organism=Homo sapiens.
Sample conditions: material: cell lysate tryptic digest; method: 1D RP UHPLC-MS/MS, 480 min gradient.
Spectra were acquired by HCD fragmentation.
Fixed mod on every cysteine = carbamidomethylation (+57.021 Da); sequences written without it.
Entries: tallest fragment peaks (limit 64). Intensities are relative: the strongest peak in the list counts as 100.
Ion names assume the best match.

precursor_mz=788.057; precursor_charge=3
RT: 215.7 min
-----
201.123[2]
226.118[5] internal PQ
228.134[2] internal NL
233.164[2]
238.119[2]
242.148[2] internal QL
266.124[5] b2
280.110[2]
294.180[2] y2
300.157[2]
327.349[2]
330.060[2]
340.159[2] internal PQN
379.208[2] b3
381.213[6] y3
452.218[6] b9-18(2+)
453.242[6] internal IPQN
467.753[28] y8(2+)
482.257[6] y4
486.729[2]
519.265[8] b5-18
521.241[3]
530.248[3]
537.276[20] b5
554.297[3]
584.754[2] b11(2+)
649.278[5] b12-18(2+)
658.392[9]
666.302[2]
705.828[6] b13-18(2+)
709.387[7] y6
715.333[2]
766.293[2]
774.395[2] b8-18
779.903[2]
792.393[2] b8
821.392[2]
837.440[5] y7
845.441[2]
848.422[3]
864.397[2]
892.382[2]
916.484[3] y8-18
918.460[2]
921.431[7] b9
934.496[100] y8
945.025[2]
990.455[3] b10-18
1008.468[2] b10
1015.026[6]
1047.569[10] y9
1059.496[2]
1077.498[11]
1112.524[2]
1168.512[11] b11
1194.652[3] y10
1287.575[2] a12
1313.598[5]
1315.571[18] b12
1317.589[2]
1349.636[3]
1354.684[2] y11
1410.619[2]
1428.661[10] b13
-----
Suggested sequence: HQLGTPGTESCFIPQNLTSFK (very high)
PTMs: only the fixed ones; Formula: C104H160N28O33S; Calculated monoisotopic mass: 2361.1423 Da; Protein match: Regulator of chromosome condensation (RCC1, P18754); Protein positions: 270-290; Organism: Homo sapiens; Residues whose order the peaks leave open: H1-Q2, G4-T5, P6-T8, N16-L17, F20-K21